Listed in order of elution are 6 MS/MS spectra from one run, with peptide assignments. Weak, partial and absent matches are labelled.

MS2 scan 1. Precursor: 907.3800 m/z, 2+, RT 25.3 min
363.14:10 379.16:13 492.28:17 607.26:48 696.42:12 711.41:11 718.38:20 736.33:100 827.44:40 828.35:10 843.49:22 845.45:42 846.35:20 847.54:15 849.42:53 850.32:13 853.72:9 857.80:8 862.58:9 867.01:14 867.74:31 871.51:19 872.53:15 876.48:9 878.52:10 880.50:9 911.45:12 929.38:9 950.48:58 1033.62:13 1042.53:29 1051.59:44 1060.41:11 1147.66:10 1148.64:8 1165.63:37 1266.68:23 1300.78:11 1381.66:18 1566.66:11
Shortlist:
- ESSES(fo)TNTTIEDEDTK: 0.70
- ES(fo)SESTNTTIEDEDTK: 0.05
- ESS(fo)ESTNTTIEDEDTK: 0.05
Same sequence; the site is what is uncertain.
What each peak is (first sequence): 363.14 y3, 492.28 y4, 607.26 y5, 718.38 y6-18, 736.33 y6, 849.42 y7, 850.32 y7 isotope, 950.48 y8, 1051.59 y9, 1060.41 b10-18, 1165.63 y10, 1266.68 y11, 1381.66 y12, 1566.66 b14

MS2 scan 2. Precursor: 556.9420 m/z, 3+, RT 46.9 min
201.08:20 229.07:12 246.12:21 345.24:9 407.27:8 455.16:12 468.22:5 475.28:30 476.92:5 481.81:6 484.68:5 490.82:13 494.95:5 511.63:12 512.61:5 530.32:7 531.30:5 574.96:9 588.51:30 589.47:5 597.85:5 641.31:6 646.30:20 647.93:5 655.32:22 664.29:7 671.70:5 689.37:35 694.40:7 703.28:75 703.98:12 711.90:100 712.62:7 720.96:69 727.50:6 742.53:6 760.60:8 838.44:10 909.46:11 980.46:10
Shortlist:
- DLLS(fo)HEDAATLNDVK: 0.85
Formula: C70H113N19O28; Matched intensity: 76%; Source protein: Calcium uniporter protein, mitochondrial (Mcu, Q3UMR5); Location: 165-179
What each peak is: 201.08 a2, 229.07 b2, 246.12 y2, 345.24 y6^2, 407.27 y8-18^2, 455.16 b8^2, 475.28 y4, 481.81 b9-18^2, 490.82 b9^2, 588.51 y5, 589.47 y5 isotope, 664.29 y12^2, 689.37 y6, 703.28 b13-18^2, 711.90 y13-18^2 or b13^2, 720.96 y13^2, 742.53 y7-18, 760.60 y7, 838.44 b7, 909.46 b8, 980.46 b9

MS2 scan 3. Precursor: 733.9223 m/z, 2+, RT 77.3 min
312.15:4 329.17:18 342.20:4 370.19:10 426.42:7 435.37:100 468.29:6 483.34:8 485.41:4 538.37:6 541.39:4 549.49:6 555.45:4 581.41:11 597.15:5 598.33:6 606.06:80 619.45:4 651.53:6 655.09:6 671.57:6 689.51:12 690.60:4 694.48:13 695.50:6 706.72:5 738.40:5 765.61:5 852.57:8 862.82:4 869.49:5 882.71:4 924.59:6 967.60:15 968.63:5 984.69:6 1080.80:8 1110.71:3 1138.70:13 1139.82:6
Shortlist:
- (fo)-IDILDSALLRPGR: 0.85
Formula: C64H111N19O20; Matched intensity: 76%
What each peak is: 312.15 y3-17, 329.17 y3, 342.20 a3, 370.19 b3, 435.37 y8^2, 468.29 y4-17, 483.34 b4, 485.41 y4, 549.49 y10^2, 581.41 y5-17, 606.06 y11^2, 694.48 y6-17, 695.50 y6-17 isotope, 738.40 b7-18, 852.57 y8-17, 967.60 y9-17, 968.63 y9-17 isotope, 984.69 y9, 1110.71 a10, 1138.70 b10, 1139.82 b10 isotope

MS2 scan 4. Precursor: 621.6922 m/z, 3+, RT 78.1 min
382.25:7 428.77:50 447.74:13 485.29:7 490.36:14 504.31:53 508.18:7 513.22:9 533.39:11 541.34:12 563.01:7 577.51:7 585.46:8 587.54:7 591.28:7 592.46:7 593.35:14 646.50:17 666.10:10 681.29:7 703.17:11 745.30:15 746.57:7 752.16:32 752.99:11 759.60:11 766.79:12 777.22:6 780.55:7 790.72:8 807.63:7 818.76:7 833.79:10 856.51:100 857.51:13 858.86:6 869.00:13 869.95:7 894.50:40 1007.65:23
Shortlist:
- (fo)-KEGGLGPLNIPLLADVTK: 0.25
- K(fo)EGGLGPLNIPLLADVTK: 0.05
Same sequence; the site is what is uncertain.
What each peak is (first sequence): 382.25 b4-18, 428.77 y8^2, 447.74 b9^2, 504.31 b10^2, 513.22 b5, 533.39 y5, 646.50 y6, 666.10 b13^2, 752.16 y15-18^2, 759.60 y7, 780.55 b8, 856.51 y8, 857.51 y8 isotope, 894.50 b9, 1007.65 b10

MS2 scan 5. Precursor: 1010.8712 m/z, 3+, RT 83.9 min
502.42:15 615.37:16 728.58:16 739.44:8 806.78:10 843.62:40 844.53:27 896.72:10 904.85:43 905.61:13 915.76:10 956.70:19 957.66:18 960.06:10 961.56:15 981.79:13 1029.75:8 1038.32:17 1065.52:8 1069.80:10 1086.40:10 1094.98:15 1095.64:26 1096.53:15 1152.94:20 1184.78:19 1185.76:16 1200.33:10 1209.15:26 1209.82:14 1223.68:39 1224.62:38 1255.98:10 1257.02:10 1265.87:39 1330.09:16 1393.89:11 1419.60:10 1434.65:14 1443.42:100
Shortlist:
- AHVTLGC(cam)AADVQPVQT(fo)GLDLLDILQQVK: 0.35
What each peak is: 502.42 y4, 615.37 y5, 728.58 y6, 739.44 b7, 806.78 y14^2, 843.62 y7, 844.53 y7 isotope, 904.85 y16^2, 956.70 y8, 981.79 b19^2, 1038.32 b20^2, 1069.80 y9, 1094.98 b21^2, 1095.64 b11, 1096.53 b11 isotope, 1184.78 y10, 1185.76 y10 isotope, 1223.68 b12

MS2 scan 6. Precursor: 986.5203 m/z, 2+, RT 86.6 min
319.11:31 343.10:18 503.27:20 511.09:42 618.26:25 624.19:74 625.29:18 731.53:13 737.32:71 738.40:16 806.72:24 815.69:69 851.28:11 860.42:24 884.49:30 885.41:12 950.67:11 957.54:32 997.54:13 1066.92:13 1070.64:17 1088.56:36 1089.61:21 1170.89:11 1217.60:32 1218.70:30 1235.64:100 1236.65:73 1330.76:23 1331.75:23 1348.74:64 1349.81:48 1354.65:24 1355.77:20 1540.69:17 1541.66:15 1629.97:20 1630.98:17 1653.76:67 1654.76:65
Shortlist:
- (fo)-ENAPAIIFIDEIDAIATK: 0.90
Formula: C89H142N20O30; Matched intensity: 87%; Source protein: 26S proteasome regulatory subunit 6B (Psmc4, P54775); Location: 256-273
What each peak is: 319.11 y3, 343.10 b3, 503.27 y5, 511.09 b5, 618.26 y6, 624.19 b6, 625.29 b6 isotope, 731.53 y7 or y13^2, 737.32 b7, 738.40 b7 isotope, 815.69 y15^2, 851.28 y16^2, 860.42 y8, 884.49 b8, 885.41 b8 isotope, 997.54 b9, 1088.56 y10, 1089.61 y10 isotope, 1235.64 y11, 1236.65 y11 isotope, 1330.76 y12-18, 1331.75 y12-17, 1348.74 y12, 1349.81 y12 isotope, 1354.65 b12, 1355.77 b12 isotope, 1540.69 b14, 1541.66 b14 isotope, 1629.97 y15, 1630.98 y15 isotope, 1653.76 b15, 1654.76 b15 isotope

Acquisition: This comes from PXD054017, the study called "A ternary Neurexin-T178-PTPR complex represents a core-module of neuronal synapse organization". Species listed for the study: Mus musculus and Rattus norvegicus. The sample: material: brain membrane fraction; treatment: affinity purification with anti-NRX1-3; method: Orbitrap Elite, CID top10. Proteins were proteolysed with trypsin. Dissociation method: CID. Expect fragment mass errors of up to 0.5 m/z.